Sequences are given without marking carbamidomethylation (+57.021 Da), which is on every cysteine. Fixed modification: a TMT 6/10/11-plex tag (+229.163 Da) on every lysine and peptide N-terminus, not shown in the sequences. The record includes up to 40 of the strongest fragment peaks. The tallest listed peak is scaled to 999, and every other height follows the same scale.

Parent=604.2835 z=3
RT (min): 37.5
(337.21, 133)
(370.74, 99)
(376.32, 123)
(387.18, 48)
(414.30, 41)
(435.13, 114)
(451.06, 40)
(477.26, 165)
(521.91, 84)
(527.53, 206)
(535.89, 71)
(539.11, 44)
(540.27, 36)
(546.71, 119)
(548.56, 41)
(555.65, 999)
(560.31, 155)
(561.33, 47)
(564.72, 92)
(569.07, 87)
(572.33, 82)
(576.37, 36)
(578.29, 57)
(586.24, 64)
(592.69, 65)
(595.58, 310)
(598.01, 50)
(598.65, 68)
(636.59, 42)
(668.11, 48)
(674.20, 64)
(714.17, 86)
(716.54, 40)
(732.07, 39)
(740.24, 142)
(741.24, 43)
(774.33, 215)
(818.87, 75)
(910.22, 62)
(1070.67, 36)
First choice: NNSEVQNQECGFR
Probability correct: 90%
Formula: C70[13C]4H116N23[15N]O27S | Theoretical neutral mass: 1809.8267 Da | Precursor mass error: +1.1 ppm | Cleavages seen: 5 of 12 | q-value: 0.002 | Stretches of unproven order: N1-E4, V5-Q6, N7-Q8, C10-F12
Explained peaks: 539.11 y4; 560.31 y9-H2O²⁺; 569.07 y9²⁺; 572.33 b8²⁺; 674.20 b4; 818.87 b12²⁺; 910.22 y7

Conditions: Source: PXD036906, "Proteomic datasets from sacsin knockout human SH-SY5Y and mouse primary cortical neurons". This one is from Mus musculus. The digest was prepared with trypsin. The data were collected using CID fragmentation. Fragment tolerance: 0.5 m/z.